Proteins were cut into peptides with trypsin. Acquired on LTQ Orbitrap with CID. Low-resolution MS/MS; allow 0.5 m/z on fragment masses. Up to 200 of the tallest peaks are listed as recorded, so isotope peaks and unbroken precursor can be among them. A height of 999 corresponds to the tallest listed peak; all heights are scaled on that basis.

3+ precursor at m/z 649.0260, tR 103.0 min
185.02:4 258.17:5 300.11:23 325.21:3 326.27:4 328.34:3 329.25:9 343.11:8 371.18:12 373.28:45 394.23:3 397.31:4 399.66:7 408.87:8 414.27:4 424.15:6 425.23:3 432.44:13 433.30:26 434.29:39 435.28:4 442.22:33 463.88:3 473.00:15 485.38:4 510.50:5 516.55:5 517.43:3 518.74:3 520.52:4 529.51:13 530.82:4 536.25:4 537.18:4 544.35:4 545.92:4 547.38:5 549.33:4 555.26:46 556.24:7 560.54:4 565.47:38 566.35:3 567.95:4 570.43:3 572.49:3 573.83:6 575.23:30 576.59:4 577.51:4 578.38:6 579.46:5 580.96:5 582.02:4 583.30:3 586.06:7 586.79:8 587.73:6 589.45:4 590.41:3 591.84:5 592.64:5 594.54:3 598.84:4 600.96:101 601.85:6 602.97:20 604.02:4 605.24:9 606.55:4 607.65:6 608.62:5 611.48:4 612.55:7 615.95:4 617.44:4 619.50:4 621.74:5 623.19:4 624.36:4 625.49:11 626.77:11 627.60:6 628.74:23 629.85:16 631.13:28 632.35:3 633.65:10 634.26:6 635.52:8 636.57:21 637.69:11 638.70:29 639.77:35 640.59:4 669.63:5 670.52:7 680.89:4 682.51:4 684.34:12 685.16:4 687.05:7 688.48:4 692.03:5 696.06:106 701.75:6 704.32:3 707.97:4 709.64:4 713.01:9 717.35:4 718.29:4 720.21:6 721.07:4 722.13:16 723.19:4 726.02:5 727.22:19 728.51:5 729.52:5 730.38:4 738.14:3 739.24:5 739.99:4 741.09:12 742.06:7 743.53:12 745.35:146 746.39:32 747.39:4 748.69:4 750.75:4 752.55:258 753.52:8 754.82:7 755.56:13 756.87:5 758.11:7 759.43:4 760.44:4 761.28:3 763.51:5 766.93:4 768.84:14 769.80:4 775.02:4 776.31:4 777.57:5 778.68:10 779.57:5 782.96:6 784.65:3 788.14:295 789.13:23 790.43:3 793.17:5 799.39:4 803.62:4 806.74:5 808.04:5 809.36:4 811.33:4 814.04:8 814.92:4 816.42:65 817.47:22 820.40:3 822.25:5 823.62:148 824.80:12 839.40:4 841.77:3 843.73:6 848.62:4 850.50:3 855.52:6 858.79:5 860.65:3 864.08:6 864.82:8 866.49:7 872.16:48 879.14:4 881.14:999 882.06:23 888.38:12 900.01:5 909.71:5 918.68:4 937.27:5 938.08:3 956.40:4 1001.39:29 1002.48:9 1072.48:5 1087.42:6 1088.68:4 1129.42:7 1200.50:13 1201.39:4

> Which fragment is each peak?
745.35  y7
373.28  y7²⁺
816.42  y8 +A
602.97  y11²⁺ +FLK
696.06  y13²⁺ +DA
752.55  y14²⁺ +I
788.14  y15²⁺ +A
823.62  y16²⁺ +A
881.14  y17²⁺ +D
300.11  b3 +ALD
442.22  b5 +AA
555.26  b6 +I
1001.39  b10
565.47  b11²⁺ +K
600.96  b12²⁺ +A
872.16  y17-H2O²⁺
556.24  b6 M+1
746.39  y7 M+1
817.47  y8 M+1
1002.48  b10 M+1

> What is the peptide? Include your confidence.
ALDAAIDAFLKAPTDATLK (firm)

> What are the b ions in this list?
b3, b5, b6, b10, b11 and b12.

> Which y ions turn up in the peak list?
y7, y8, y11, y13, y14, y15, y16 and y17.

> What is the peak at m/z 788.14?
m/z 788.14 is y15²⁺: the last 15 residues (AIDAFLKAPTDATLK), charge 2+.

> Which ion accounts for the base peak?
m/z 881.14, ion y17²⁺, the last 17 residues (DAAIDAFLKAPTDATLK), charge 2+.